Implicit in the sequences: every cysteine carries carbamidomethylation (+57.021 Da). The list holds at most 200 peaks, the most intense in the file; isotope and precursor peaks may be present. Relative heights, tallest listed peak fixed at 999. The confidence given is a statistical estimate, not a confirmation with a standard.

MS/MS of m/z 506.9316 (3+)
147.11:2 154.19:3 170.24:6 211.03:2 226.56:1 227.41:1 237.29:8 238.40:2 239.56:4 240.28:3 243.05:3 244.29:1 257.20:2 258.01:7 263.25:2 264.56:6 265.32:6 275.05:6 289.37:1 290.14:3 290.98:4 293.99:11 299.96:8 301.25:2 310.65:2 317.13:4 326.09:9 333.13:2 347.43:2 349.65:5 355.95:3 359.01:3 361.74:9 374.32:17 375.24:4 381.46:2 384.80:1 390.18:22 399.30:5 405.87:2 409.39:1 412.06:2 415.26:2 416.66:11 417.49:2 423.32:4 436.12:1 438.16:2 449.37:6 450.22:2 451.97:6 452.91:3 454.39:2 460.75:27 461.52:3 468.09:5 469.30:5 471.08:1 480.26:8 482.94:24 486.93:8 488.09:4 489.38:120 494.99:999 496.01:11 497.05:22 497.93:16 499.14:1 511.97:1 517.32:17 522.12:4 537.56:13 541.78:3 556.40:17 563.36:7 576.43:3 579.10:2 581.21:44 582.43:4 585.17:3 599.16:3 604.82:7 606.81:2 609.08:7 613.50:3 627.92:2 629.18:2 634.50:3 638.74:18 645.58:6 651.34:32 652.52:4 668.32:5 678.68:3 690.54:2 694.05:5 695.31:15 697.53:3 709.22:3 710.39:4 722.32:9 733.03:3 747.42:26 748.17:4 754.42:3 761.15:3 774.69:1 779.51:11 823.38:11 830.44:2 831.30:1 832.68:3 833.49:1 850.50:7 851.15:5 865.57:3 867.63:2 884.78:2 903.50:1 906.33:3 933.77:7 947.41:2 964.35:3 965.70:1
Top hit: ELDKLPTANFDQK
How sure: 90%
Competing matches: none
Mods: none
Precursor mass error: +0.3 ppm
Intensity explained: 6%
Order taken from the database: E1-L5, P6-A8, N9-F10, D11-K13
Labelled peaks:
| m/z | ion |
|---|---|
| 390.18 | y3 |
| 460.75 | y8²⁺ |
| 482.94 | b9-H2O²⁺ |
| 651.34 | y5 |
| 652.52 | y5+i |

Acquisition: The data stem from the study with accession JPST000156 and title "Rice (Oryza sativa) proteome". The sample derives from Oryza sativa. enzyme=trypsin. Data acquired on LTQ Orbitrap. Fragments were measured at unit resolution, so match them within 0.5 m/z.